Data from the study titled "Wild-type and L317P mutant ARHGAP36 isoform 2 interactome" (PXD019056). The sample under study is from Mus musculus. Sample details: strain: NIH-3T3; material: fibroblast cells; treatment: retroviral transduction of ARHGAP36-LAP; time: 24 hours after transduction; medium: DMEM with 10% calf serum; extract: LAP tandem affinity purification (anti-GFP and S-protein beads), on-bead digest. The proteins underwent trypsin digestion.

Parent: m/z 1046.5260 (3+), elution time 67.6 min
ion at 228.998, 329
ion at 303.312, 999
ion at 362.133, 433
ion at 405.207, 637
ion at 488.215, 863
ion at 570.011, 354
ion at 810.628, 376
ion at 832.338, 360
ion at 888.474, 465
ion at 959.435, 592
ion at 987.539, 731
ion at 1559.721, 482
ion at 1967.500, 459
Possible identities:
1. VGEMAPPNAYTVTDLVEYSIVIEQLSNGK	60%
Observed mass: 3136.556 Da
Ions assigned: 405.207 y4 | 488.215 b5 | 888.474 y8 | 987.539 y9 | 1559.721 b15